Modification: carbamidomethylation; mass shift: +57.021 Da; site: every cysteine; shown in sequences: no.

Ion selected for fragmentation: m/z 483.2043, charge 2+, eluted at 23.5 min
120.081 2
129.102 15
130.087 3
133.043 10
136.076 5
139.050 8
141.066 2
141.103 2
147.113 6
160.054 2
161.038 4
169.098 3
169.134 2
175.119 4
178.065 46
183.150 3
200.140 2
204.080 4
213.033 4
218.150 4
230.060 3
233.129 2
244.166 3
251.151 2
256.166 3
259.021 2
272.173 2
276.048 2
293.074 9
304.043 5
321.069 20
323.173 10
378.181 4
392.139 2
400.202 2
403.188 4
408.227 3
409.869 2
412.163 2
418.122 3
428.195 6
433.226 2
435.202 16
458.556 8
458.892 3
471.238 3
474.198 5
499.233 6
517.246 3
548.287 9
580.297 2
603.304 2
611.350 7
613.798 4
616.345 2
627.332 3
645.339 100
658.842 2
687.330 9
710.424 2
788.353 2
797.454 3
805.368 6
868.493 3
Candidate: CCPLGCAK
Confidence: 99%
Modifications: only the fixed ones | Elemental formula: C37H64N12O12S3 | Calculated monoisotopic mass: 964.3929 Da | Precursor neutral mass: 964.394 Da | Order not fixed by the main ion series: none
Interpreted peaks: 129.10 -> y1-18, 130.09 -> y1-17, 133.04 -> a1, 147.11 -> y1, 200.14 -> y2-18, 218.15 -> y2, 293.07 -> a2, 321.07 -> b2, 323.17 -> y6^2+, 378.18 -> y3, 403.19 -> y7^2+, 418.12 -> b3, 428.20 -> int CPLG, 435.20 -> y4, 474.20 -> prec-18^2+, 499.23 -> int PLGCA, 548.29 -> y5, 645.34 -> y6, 805.37 -> y7

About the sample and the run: The sample was taken from Homo sapiens. Experimental condition: clinical group: histologically normal; time: fetal; material: liver; extract: basic reversed-phase peptide fractionation; method: basic reversed-phase fractionation, LTQ Orbitrap Elite; fraction: 10. The peptide ions were fragmented by HCD.